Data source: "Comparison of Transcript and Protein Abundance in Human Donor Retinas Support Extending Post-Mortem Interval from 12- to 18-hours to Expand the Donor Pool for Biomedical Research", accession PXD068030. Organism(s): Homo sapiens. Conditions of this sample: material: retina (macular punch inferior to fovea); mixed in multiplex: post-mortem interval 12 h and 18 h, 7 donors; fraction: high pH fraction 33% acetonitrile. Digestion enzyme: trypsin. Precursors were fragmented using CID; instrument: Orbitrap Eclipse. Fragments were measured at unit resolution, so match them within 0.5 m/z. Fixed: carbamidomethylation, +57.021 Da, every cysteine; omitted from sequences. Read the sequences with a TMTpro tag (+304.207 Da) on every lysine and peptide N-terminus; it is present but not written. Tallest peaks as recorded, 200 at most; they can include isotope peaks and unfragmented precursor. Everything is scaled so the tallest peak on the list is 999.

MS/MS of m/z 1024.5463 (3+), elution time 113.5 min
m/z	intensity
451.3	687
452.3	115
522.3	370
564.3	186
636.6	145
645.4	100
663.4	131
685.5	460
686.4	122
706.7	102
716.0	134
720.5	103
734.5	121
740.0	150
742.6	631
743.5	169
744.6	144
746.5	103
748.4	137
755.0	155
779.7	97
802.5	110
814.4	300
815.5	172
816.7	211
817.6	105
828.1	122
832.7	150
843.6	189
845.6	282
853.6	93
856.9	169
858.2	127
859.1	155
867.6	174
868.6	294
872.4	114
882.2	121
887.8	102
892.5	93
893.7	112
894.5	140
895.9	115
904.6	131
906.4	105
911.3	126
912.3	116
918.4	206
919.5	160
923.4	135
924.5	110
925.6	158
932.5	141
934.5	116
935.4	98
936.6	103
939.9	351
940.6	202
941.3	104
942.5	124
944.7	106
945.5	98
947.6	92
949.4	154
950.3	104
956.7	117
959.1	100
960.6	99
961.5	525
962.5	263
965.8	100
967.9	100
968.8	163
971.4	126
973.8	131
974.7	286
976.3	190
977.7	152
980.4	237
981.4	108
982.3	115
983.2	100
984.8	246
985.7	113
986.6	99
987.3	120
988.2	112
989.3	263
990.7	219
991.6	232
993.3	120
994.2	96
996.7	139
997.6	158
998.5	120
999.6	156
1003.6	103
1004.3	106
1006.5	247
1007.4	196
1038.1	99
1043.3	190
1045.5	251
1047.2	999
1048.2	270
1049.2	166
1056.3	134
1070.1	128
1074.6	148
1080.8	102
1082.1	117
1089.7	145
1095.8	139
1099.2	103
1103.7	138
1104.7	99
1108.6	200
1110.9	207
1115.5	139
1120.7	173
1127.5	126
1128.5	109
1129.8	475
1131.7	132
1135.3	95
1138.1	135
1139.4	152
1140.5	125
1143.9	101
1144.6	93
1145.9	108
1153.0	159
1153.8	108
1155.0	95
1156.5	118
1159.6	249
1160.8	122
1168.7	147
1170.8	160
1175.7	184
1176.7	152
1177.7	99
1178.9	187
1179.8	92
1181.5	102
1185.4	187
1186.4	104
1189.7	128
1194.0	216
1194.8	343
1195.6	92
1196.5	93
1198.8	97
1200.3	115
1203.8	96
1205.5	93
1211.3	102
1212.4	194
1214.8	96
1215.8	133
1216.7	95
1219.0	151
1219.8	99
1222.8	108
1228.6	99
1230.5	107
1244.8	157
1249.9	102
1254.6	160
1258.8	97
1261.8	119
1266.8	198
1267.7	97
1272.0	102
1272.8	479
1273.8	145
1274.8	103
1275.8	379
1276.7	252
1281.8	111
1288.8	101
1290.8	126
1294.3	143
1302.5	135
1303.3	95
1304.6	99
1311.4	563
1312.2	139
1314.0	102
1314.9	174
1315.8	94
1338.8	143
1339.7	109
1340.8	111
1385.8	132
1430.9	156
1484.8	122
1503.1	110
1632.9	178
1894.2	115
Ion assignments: 451.3 y1; 452.3 y1 isotope; 522.3 y2; 685.5 y3; 686.4 y3 isotope; 716.0 b11^2; 742.6 b12-H2O^2; 746.5 b4; 814.4 y4; 815.5 y4 isotope; 845.6 b5; 867.6 b14^2; 939.9 b15-H2O^2; 961.5 y5; 962.5 y5 isotope; 999.6 b16^2; 1045.5 b7; 1047.2 b17-H2O^2; 1056.3 b17^2; 1074.6 y6; 1129.8 b18^2; 1159.6 b8; 1175.7 y7; 1176.7 y7 isotope; 1272.8 b9; 1273.8 b9 isotope; 1275.8 b20^2; 1311.4 b21^2; 1338.8 y8; 1339.7 y8 isotope; 1430.9 b11; 1632.9 b13
Leading candidate: LQEAVEANLGTAMTYTLFEYAK (0.99)
Elemental formula: C127[13C]14H221N27[15N]4O42S | Calculated monoisotopic mass: 3070.6182 Da | Error: -0.4 ppm | Explained intensity: 30% | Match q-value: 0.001 | Source protein: RWD domain-containing protein 4 (RWDD4, Q6NW29) | Position in protein: 84-105 | Taxon: Homo sapiens | Order not shown by the fragments: L1-A4, E6-A7, G10-T11, A12-M13